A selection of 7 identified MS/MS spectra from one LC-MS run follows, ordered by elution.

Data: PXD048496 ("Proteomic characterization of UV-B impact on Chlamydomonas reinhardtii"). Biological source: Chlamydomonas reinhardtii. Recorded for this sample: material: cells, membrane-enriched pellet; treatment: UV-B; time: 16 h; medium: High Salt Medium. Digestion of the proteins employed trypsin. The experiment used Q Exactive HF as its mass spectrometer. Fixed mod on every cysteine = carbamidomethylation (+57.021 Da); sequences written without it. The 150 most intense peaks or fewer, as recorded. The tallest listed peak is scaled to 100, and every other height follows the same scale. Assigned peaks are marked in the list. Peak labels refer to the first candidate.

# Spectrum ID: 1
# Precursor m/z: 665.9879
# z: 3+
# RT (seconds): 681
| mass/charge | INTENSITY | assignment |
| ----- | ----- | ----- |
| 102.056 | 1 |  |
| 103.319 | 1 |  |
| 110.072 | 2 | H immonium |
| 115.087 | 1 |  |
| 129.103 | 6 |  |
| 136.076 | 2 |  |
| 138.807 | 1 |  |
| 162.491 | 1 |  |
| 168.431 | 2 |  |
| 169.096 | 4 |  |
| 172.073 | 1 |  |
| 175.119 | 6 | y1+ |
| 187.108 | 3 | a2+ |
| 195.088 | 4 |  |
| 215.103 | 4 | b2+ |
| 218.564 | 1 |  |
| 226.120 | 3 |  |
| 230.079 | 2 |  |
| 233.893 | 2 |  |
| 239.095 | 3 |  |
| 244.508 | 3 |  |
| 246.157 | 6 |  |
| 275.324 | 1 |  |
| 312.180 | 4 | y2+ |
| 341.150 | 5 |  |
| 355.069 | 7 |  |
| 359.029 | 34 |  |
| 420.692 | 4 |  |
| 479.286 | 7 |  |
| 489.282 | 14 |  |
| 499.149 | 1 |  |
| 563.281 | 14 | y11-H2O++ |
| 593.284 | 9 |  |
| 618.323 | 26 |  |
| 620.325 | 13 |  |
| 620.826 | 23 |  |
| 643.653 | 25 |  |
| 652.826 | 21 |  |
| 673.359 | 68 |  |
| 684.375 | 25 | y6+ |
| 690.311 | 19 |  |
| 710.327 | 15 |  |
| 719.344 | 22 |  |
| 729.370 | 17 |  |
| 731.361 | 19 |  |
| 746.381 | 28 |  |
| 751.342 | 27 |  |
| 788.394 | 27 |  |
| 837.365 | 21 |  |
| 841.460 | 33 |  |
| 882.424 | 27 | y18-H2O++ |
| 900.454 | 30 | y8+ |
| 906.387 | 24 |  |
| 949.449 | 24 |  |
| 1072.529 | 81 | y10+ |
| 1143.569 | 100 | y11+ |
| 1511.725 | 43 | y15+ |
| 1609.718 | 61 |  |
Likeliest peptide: VDNGVSSGHATATDATSIHR, 0.90
Modifications: none | Share of listed intensity explained: 35% | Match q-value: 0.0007

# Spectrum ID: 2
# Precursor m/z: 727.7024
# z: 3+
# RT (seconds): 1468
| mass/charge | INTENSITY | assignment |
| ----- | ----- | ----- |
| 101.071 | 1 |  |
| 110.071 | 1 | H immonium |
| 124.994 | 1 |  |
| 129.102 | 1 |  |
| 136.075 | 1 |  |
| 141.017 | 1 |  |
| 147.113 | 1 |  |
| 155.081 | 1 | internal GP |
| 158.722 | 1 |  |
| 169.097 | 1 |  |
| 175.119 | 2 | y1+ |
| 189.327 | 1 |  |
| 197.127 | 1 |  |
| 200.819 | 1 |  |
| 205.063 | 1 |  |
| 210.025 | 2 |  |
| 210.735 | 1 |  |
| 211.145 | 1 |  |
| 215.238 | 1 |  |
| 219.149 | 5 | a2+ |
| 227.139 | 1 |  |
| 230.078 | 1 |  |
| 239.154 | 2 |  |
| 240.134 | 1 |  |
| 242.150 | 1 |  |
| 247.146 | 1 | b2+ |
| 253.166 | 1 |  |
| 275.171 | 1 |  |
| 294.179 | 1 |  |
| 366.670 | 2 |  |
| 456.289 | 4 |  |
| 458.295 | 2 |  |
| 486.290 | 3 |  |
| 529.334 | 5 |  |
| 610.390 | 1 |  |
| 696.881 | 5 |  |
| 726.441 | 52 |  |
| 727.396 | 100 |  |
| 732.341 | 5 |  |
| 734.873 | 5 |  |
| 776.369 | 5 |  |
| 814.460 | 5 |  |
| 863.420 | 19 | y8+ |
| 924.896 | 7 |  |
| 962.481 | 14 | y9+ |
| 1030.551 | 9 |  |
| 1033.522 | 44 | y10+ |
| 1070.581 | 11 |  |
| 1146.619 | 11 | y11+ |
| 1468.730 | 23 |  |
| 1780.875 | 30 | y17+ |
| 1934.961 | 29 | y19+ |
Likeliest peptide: FVGPPSEPSHIAVSTNSEAVR, 0.90
Modifications: none | Share of listed intensity explained: 37% | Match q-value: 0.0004

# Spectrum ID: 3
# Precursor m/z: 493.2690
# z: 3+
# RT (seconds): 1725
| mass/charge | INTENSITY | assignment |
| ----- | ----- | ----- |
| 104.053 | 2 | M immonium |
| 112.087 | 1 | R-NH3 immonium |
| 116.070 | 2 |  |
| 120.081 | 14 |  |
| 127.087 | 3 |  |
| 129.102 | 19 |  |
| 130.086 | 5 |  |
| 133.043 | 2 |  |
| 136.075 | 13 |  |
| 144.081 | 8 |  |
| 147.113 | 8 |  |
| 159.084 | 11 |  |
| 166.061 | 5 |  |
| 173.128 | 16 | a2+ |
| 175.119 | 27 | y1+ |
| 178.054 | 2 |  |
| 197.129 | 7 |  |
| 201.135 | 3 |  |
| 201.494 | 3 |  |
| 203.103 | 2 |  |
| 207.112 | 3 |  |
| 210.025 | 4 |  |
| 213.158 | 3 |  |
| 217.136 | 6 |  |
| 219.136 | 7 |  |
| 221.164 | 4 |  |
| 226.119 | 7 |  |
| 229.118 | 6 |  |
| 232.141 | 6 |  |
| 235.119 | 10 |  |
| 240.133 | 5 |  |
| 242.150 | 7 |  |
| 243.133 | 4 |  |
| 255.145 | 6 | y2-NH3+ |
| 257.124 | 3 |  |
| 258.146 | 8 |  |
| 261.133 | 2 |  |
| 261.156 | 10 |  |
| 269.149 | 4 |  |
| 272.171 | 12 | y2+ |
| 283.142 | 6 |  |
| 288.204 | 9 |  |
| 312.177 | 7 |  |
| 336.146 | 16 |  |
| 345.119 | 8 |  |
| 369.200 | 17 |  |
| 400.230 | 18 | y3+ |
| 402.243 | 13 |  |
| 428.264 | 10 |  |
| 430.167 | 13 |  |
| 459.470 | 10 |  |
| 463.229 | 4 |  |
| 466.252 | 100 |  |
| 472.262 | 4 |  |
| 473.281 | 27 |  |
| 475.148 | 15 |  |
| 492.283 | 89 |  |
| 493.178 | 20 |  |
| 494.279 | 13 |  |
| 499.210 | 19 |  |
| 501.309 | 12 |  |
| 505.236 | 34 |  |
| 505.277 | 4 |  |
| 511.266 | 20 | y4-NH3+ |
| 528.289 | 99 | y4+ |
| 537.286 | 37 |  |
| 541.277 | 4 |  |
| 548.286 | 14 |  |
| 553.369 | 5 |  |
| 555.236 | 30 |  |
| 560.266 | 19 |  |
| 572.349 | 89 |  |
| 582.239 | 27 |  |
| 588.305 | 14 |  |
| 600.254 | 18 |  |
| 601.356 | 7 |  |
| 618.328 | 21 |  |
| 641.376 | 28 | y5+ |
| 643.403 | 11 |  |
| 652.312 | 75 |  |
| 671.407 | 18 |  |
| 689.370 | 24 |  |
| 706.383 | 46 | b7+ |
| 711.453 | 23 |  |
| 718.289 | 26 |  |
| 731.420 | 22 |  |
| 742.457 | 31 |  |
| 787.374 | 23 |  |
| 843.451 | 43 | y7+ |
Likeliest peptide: SLPHSLAMIQQPR, 0.99
Modifications: none | Share of listed intensity explained: 21% | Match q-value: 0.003

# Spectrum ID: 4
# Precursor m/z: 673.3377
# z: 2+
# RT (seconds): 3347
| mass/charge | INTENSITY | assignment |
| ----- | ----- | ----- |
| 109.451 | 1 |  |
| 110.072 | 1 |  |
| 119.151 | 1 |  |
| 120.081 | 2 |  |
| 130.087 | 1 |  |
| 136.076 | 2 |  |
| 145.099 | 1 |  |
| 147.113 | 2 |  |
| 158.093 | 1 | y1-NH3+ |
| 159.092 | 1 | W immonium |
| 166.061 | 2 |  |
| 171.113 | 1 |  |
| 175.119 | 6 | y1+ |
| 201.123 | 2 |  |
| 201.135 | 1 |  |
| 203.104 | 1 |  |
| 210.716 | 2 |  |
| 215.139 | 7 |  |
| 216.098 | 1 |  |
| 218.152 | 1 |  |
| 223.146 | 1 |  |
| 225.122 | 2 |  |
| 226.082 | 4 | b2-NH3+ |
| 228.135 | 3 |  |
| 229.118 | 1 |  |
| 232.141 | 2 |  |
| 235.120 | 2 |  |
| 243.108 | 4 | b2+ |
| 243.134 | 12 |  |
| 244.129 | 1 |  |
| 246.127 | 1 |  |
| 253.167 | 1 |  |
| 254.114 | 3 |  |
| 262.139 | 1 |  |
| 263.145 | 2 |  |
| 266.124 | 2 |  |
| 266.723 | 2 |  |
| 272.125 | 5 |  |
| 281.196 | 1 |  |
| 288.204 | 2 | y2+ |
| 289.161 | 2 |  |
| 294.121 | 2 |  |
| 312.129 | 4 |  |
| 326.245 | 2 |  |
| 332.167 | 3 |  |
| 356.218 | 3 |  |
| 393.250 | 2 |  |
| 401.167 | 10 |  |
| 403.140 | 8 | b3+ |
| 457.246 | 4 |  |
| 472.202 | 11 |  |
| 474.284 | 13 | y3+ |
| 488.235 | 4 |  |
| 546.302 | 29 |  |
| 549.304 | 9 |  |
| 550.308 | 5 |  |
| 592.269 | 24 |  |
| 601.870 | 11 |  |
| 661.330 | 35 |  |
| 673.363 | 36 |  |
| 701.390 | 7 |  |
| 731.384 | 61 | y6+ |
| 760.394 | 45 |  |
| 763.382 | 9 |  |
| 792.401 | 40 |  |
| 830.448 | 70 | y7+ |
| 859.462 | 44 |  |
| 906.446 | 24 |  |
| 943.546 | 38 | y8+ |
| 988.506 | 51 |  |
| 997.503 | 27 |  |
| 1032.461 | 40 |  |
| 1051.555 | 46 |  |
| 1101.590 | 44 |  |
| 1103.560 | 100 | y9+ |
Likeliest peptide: NQCLVAADWLR, 0.99
Modifications: only the fixed ones | Share of listed intensity explained: 32% | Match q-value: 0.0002

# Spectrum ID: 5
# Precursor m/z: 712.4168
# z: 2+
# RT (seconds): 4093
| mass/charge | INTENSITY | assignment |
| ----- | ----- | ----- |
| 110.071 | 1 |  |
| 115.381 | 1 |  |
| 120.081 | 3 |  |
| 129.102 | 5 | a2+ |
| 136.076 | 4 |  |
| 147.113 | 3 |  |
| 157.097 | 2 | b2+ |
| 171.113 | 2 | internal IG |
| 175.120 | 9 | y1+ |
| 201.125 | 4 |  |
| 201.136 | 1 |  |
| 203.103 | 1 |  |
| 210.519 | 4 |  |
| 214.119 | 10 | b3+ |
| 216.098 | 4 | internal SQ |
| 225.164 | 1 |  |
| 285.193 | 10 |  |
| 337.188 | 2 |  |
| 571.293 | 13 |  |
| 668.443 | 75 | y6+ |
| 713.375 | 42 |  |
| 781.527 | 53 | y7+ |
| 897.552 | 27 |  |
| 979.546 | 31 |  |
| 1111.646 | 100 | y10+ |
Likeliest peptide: VGGVSQDLPIGLLR, 0.90
Modifications: none | Share of listed intensity explained: 64% | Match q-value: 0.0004

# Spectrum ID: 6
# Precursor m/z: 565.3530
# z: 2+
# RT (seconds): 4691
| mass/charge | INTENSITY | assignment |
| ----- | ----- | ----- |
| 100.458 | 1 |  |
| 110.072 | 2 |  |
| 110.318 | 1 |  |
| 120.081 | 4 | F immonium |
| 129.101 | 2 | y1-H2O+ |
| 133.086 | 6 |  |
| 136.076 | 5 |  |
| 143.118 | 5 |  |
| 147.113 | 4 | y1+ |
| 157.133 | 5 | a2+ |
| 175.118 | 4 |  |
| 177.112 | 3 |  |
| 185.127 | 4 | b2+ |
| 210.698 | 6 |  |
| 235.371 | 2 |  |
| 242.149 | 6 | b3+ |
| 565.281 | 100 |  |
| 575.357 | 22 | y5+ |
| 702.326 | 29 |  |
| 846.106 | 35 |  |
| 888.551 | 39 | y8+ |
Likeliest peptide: LAGISLPLAFK, 0.90
Modifications: none | Share of listed intensity explained: 30% | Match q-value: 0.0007

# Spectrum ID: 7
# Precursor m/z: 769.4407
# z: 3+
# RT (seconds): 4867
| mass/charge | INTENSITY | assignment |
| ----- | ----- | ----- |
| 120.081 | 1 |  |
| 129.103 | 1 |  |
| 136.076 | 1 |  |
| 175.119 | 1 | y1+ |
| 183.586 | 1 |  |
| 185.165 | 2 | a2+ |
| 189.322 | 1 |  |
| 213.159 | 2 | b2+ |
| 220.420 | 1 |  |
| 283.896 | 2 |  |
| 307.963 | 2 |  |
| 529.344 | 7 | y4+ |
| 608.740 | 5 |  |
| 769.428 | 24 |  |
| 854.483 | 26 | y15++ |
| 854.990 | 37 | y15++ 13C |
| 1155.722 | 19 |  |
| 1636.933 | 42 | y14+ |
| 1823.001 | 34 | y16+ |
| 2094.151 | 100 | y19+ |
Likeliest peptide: IVTGLDAPEVRPLTTVDQLLR, 0.90
Modifications: none | Share of listed intensity explained: 82% | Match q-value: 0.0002